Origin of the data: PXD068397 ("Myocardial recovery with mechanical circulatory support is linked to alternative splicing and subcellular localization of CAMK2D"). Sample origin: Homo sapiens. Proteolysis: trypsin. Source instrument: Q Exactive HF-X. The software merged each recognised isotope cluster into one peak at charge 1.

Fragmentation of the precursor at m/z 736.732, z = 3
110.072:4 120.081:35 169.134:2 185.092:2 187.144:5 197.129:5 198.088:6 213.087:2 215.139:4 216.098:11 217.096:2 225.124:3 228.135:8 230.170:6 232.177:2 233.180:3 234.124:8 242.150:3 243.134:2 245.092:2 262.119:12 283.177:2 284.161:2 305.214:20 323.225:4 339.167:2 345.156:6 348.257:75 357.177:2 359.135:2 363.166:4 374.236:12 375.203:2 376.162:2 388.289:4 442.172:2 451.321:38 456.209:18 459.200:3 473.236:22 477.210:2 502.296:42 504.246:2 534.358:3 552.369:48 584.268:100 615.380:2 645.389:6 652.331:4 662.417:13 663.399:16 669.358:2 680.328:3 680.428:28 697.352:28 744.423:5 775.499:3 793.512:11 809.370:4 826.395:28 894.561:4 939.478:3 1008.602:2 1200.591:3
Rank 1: (tmtpro)-C(triox)QLEINFNTLQTK(tmtpro)
Probability correct: 90%
Could also be: -
Mods: a TMTpro tag on the N-terminus, trioxidation on C1 and a TMTpro tag on K13 | Formula: C83[13C]14H160N20[15N]4O31S | Calculated monoisotopic mass: 2207.1753 Da | Precursor neutral mass: 2207.174 Da | Residues whose order the peaks leave open: N6-F7
Fragment annotation:
120.08,F immonium
187.14,internal TL-CO
197.13,internal TL-H2O
198.09,internal NT-H2O
215.14,internal TL
216.10,internal NT
225.12,internal LE-H2O
228.14,internal IN
234.12,internal NF-CO
242.15,internal QL
243.13,internal LE
262.12,internal NF
305.21,intact tag
339.17,internal EIN-H2O
345.16,internal FNT-H2O
357.18,internal EIN
363.17,internal FNT
375.20,internal INF
376.16,internal NFN
451.32,y1
456.21,b1
477.21,internal NFNT
504.25,internal EINF
534.36,y2-H2O
552.37,y2
584.27,b2
662.42,y3-H2O
663.40,y3-NH3
669.36,a3
680.33,b3-NH3
680.43,y3
697.35,b3
775.50,y4-H2O
793.51,y4
809.37,b4-NH3
826.40,b4
894.56,y5
939.48,b5
1008.60,y6
1200.59,b7